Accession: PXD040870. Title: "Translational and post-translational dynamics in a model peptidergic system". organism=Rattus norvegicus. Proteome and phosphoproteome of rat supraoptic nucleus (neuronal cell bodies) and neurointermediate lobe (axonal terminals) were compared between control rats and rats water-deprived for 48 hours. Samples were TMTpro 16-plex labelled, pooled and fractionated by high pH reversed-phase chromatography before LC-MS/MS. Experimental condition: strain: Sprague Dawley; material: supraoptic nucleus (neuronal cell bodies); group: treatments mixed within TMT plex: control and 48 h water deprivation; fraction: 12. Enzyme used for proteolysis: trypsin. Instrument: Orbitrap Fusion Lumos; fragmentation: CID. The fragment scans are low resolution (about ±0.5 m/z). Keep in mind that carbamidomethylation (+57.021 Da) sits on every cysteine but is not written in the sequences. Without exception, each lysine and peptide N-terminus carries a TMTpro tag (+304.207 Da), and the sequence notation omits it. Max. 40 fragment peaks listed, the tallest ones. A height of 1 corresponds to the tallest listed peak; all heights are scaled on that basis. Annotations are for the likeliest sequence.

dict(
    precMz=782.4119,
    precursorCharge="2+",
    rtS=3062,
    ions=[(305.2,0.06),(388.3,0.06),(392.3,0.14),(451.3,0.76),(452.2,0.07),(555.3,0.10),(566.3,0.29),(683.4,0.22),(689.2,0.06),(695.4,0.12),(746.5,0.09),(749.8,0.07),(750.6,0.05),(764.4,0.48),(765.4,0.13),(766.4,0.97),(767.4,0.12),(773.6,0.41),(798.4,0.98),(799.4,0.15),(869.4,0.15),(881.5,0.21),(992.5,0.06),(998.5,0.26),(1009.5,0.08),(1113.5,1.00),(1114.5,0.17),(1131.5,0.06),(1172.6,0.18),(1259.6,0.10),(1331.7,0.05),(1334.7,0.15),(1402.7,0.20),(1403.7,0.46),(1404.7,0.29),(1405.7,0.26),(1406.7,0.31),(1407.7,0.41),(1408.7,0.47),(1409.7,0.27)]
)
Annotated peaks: y1 +K (451.3); y2 +D (566.3); y3 +E (695.4); y4 +A (766.4); y5 +D (881.5); y6 +Q (1009.5); y7 +Y (1172.6); b1 +S (392.3); b2 +Y (555.3); b3 +Q (683.4); b4 +D (798.4); b5 +A (869.4); b6 +E (998.5); b7 +D (1113.5); y6-NH3 (992.5); prec-H2O(2+) (773.6); y1 iso1 (452.2); y4 iso1 (767.4); b4 iso1 (799.4); b7 iso1 (1114.5)
ID: SYQDAEDK
ID confidence: 99%
Runners-up: none found
Mods: only the fixed ones
Formula: C55[13C]14H108N12[15N]4O24
Calculated mass: 1562.8073 Da
Mass error: +1.2 ppm
Cleavages seen: 7 of 7
Precursor neutral mass: 1562.809 Da
Termini: one end was not made by the enzyme
Residues the ladder does not order: none